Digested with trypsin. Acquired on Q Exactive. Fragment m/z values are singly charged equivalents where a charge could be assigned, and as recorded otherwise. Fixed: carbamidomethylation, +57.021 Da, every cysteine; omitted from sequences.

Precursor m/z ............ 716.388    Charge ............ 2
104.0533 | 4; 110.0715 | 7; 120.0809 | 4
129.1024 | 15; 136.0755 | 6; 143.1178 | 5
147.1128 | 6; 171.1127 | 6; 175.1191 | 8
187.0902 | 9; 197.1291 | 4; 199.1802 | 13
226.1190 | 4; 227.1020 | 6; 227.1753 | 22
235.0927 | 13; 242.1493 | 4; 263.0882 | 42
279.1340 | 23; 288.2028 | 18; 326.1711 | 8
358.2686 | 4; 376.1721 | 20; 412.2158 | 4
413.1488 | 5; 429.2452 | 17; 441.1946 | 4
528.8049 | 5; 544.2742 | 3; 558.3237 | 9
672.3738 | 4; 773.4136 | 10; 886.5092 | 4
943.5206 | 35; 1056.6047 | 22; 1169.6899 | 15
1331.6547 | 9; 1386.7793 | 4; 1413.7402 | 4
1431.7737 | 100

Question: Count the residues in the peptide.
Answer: Residue count: 13.

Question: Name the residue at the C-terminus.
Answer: Lysine (K).

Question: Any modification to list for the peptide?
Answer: No, none to report.

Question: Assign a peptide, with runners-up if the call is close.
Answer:
1) MMILGLTNPEGKK 0.99

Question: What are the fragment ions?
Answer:
| m/z | ion |
|---|---|
| 147.1128 | y1 |
| 558.3237 | y5 |
| 672.3738 | y6 |
| 773.4136 | y7 |
| 943.5206 | y9 |
| 1056.6047 | y10 |
| 528.8049 | y10++ |
| 1169.6899 | y11 |
| 263.0882 | b2 |
| 376.1721 | b3 |
| 129.1024 | y1-H2O |
| 235.0927 | a2 |
| 1431.7737 | p |
| 412.2158 | PEGK internal |
| 104.0533 | Imm-M |

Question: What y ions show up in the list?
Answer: y1, y5, y6, y7, y9, y10 and y11.

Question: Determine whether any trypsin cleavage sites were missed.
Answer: 1, on the C-terminal side of K12.